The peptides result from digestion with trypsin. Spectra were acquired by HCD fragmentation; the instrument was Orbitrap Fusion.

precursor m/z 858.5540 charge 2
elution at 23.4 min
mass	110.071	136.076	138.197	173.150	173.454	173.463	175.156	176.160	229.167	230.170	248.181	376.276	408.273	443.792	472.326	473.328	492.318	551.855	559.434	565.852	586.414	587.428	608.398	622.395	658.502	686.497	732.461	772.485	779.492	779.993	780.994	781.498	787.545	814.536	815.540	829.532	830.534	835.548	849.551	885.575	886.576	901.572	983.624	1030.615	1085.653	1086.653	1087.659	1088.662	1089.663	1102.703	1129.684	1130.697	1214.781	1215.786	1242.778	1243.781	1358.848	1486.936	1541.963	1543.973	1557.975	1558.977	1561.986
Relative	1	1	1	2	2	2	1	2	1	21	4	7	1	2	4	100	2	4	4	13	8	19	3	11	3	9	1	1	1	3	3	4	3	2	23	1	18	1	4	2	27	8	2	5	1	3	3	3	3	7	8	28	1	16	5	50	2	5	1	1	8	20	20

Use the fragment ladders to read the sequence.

The precursor ion (m/z 858.5540, charge 2+) has a neutral mass of 1715.093 Da.

Starting from water plus a proton (19.018), the y series reads from the C-terminus:
y1 376.276: +357.258 = K(+229.16)
y2 473.328: +97.052 = P
y3 586.414: +113.086 = L/I
y5 830.534: +244.120 = a gap that fits F + P, or L/I + M (order open)
y6 901.572: +71.038 = A
y7 1030.615: +129.043 = E
y8 1129.684: +99.069 = V
Delta (MH+ - last y): 586.42 = K(+229.16) with the terminal +229.16

Here is the b series, read from the N-terminus and starting from a proton (1.007):
b1 587.428: +586.421 = K(+229.16) with the terminal +229.16
b2 686.497: +99.069 = V
b3 815.540: +129.043 = E
b4 886.576: +71.036 = A
b5 983.624: +97.048 = P
b6 1130.697: +147.073 = F
b7 1243.781: +113.084 = L/I
What remains between the final b ion and the whole peptide (MH+, less water)? 454.31 = a gap that fits K(+229.16) + P (order open)

The peptide matched here is (tmt)-K(tmt)VEAPFIPK(tmt); its mass is calculated as 1715.095 Da. The masses do not tell L from I, so that choice is not read from the ladders.

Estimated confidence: 0.99
Peak labels: 230.170 [whole tag] | 376.276 [y1] | 443.792 [b4++] | 473.328 [y2] | 492.318 [b5++] | 559.434 [a1] | 565.852 [b6++] | 586.414 [y3] | 587.428 [b1] | 622.395 [b7++] | 658.502 [a2] | 686.497 [b2] | 787.545 [a3] | 815.540 [b3] | 830.534 [y5] | 849.551 [p-H2O++] | 886.576 [b4] | 901.572 [y6] | 983.624 [b5] | 1030.615 [y7] | 1102.703 [a6] | 1129.684 [y8] | 1130.697 [b6] | 1215.786 [a7] | 1243.781 [b7]